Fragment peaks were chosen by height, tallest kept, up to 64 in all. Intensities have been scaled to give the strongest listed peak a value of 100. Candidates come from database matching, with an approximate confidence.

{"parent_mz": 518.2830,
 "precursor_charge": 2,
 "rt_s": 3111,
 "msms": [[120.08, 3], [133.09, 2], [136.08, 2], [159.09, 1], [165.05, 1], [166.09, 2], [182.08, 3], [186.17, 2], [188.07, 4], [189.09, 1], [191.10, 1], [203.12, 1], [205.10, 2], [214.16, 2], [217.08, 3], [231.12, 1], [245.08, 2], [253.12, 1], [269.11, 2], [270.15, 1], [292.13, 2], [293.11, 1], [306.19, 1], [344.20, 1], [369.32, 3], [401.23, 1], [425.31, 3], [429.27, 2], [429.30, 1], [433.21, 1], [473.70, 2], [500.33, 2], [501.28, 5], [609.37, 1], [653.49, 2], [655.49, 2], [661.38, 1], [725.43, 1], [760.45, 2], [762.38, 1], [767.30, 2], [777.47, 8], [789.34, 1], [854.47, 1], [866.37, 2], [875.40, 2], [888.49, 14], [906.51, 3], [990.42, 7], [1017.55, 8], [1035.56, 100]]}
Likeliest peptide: EEVRLRSF
Certainty: 0.90
Alternative assignments: -
Modified residues: none
Chemical formula: C45H74N14O14
Monoisotopic mass: 1034.5509 Da
Precursor error: +0.5 ppm
Cleavages seen: 4 of 7
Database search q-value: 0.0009
Protein match: Mitotic spindle assembly checkpoint protein MAD2A (MAD2L1, Q13257)
Location: 179-186
Order not shown by the fragments: V3-R6
Annotation: 1035.56 p; 888.49 y7-H2O; 777.47 y6; 906.51 y7; 120.08 Imm-F; 760.45 y6-NH3; 166.09 y1; 661.38 y5-NH3; 253.12 y2

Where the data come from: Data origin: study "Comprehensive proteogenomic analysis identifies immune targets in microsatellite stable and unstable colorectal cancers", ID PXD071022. Sample origin: Homo sapiens. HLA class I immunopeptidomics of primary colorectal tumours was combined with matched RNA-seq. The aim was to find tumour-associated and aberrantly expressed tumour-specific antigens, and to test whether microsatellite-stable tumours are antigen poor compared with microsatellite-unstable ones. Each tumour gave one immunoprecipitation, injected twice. Conditions of this sample: material: primary tumor tissue (large intestine); clinical group: colorectal adenocarcinoma; extract: HLA class I peptides (W6/32 immunoprecipitation). Enzyme: none (no digestion step). Acquired on Orbitrap Ascend.